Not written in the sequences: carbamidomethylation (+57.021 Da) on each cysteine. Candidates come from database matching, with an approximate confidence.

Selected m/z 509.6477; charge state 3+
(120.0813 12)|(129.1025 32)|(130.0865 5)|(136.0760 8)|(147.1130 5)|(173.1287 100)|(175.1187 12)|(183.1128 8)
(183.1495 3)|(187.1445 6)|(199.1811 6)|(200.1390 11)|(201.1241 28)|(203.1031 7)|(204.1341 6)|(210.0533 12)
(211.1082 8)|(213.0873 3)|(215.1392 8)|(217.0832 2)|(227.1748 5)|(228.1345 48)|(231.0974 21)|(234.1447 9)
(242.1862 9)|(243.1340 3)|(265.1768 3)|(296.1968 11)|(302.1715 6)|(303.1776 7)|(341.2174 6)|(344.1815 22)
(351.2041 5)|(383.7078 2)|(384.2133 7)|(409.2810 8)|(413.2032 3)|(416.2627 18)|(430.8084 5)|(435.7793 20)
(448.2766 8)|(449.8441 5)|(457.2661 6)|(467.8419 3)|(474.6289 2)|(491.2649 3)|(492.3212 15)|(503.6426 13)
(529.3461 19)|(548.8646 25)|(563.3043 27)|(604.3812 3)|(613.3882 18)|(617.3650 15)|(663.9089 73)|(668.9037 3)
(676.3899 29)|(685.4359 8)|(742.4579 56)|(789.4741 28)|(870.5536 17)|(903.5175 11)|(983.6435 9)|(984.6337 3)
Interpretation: SLTEILKGGVLIQR [99%]
Mods: none
Monoisotopic mass: 1525.9192 Da
Precursor error: +1.4 ppm
Bond coverage: 11 of 13
From protein: Receptor tyrosine-protein kinase erbB-2 (ERBB2, P04626)
Position in protein: 144-157
Protein's organism: Homo sapiens
Neutral mass: 1525.921 Da
Order not fixed by the main ion series: S1-L2, G9-V10
Interpreted peaks:
(120.0813 12) = none|(129.1025 32) = none|(130.0865 5) = none|(136.0760 8) = none|(147.1130 5) = none|(173.1287 100) = a2|(175.1187 12) = y1|(183.1128 8) = b2-H2O
(183.1495 3) = none|(187.1445 6) = int(LT-CO)|(199.1811 6) = int(IL-CO)|(200.1390 11) = none|(201.1241 28) = b2|(203.1031 7) = int(TE-CO)|(204.1341 6) = none|(210.0533 12) = none
(211.1082 8) = none|(213.0873 3) = int(TE-H2O)|(215.1392 8) = int(LT)|(217.0832 2) = none|(227.1748 5) = int(IL)|(228.1345 48) = none|(231.0974 21) = int(TE)|(234.1447 9) = none
(242.1862 9) = int(LK)|(243.1340 3) = int(EI)|(265.1768 3) = y4²⁺|(296.1968 11) = none|(302.1715 6) = b3|(303.1776 7) = y2|(341.2174 6) = none|(344.1815 22) = int(LTE)
(351.2041 5) = none|(383.7078 2) = none|(384.2133 7) = none|(409.2810 8) = none|(413.2032 3) = b4-H2O|(416.2627 18) = y3|(430.8084 5) = none|(435.7793 20) = y8²⁺
(448.2766 8) = none|(449.8441 5) = none|(457.2661 6) = int(LTEI)|(467.8419 3) = none|(474.6289 2) = none|(491.2649 3) = none|(492.3212 15) = y9²⁺|(503.6426 13) = prec-H2O³⁺
(529.3461 19) = y4|(548.8646 25) = y10²⁺|(563.3043 27) = none|(604.3812 3) = y11-H2O²⁺|(613.3882 18) = y11²⁺|(617.3650 15) = none|(663.9089 73) = y12²⁺|(668.9037 3) = none
(676.3899 29) = none|(685.4359 8) = y6|(742.4579 56) = y7|(789.4741 28) = none|(870.5536 17) = y8|(903.5175 11) = none|(983.6435 9) = y9|(984.6337 3) = none

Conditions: This sample is of Homo sapiens origin. Sample details: material: cultured breast cancer cells. Enzyme: trypsin. The technique used to fragment the peptides was HCD.